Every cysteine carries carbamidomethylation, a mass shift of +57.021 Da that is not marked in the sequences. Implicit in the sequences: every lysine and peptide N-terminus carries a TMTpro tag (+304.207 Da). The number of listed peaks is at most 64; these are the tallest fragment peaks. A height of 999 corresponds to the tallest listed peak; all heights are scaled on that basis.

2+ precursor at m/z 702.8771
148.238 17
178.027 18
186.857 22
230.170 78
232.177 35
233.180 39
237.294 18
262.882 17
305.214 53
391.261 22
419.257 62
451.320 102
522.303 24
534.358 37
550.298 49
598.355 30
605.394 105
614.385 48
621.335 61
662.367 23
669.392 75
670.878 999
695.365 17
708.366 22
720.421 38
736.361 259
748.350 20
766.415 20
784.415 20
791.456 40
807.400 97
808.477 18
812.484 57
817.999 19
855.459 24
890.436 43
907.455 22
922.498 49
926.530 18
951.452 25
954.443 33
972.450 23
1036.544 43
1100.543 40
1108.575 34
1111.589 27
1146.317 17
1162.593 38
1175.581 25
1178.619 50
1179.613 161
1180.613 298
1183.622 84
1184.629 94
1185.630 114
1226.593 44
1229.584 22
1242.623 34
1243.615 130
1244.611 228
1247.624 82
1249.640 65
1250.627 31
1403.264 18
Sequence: NMADAM[+15.9949]K
Match confidence: high
Modifications: oxidation on M6; Molecular formula: C46[13C]14H103N11[15N]4O18S2; Calculated mass: 1403.7398 Da; Matched intensity: 50%; Taxon: Mus musculus; Observed mass: 1403.740 Da
Peak identities: y1 +K 451.32 | y2 +M[+15.9949] 598.36 | y3 +A 669.39 | y4 +D 784.42 | y5 +A 855.46 | b1 +N 419.26 | b2 +M 550.30 | b3 +A 621.34 | b4 +D 736.36 | b5 +A 807.40 | y2-CH4SO 534.36 | y3-CH4SO 605.39 | y4-CH4SO 720.42 | y4-H2O 766.42 | y5-CH4SO 791.46 | y6-CH4SO 922.50 | b6-CH4SO 890.44 | a1 391.26 | a2 522.30 | a4 708.37 | precursor-CH4SO(2+) 670.88 | tag ion 305.21

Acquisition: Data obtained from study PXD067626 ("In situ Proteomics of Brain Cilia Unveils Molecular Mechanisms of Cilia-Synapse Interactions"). The biological material was derived from Mus musculus. Protease for the digest: trypsin. Dissociation method: HCD.